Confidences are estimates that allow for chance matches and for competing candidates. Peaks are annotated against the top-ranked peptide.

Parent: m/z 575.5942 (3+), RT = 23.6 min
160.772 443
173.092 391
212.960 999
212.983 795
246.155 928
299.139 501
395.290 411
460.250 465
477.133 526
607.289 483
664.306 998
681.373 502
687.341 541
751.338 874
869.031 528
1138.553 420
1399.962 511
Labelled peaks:
246.155 y2
460.250 y4
607.289 y5
664.306 y6
687.341 y7-CH4SO
751.338 y7
Top hit: INM[Oxidation]NGINNSSGM[Oxidation]VDAR
Posterior probability: 90%
Calculated monoisotopic mass: 1723.7618 Da; Error: -0.6 ppm; Intensity explained: 42%; Bonds covered: 5 of 15; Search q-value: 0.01; Measured neutral mass: 1723.761 Da; Order taken from the database: I1-S9, V13-D14, A15-R16

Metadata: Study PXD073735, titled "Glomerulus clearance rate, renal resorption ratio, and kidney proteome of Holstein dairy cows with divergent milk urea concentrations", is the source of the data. The sample was sourced from Bos taurus. Digestion: trypsin. Acquired on Q Exactive HF.